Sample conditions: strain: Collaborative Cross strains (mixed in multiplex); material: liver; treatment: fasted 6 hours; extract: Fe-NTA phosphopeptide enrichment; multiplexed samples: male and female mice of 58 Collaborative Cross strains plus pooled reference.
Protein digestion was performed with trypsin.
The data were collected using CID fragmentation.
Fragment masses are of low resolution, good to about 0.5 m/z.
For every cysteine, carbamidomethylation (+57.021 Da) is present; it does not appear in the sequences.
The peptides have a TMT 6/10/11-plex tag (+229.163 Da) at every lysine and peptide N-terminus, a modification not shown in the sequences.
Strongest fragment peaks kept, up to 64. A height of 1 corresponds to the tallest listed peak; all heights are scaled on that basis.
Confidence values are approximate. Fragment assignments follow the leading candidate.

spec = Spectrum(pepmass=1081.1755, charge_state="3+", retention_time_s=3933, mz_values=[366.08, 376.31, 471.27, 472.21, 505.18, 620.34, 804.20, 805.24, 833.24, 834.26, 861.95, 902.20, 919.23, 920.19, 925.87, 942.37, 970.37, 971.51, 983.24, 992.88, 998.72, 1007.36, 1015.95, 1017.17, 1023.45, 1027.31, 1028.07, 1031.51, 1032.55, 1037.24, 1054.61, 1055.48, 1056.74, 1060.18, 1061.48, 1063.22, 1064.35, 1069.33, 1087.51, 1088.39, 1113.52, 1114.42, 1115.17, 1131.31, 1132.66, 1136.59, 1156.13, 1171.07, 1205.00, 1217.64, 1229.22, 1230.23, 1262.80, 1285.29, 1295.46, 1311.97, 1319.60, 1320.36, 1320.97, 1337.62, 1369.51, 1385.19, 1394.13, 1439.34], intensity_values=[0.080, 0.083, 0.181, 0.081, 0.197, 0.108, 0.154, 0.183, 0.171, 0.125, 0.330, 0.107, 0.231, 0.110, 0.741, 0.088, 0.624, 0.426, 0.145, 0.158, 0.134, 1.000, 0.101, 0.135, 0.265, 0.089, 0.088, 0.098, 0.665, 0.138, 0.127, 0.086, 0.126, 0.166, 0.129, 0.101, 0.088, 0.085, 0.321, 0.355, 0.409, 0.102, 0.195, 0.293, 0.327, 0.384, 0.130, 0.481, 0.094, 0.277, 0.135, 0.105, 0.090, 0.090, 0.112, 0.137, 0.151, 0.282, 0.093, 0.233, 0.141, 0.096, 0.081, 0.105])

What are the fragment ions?
376.31 = y(1); 505.18 = y(2); 620.34 = y(3); 902.20 = y(5); 1017.17 = y(6); 1229.22 = y(8); 1088.39 = y(16)++; 1136.59 = y(17)++; 1337.62 = y(20)++; 471.27 = b(3); 833.24 = b(6); 970.37 = b(7); 1295.46 = b(10); 861.95 = b(14)++; 925.87 = b(15)++; 1007.36 = b(16)++; 1113.52 = b(18)++; 1171.07 = b(19)++; 1311.97 = b(21)++; 1369.51 = b(22)++; 804.20 = y(5)-H3PO4; 919.23 = y(6)-H3PO4; 1131.31 = y(8)-H3PO4; 1156.13 = y(18)-H3PO4++; 1262.80 = b(21)-H3PO4++; 805.24 = b(13)++ or a(6); 1205.00 = y(18)++ or b(20)-H3PO4++; 920.19 = y(6)-H3PO4 M+1; 971.51 = b(7) M+1; 1230.23 = y(8) M+1

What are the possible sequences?
AGIPQHHPPMAQNLQYPDDS[Phospho]DDEK (0.99)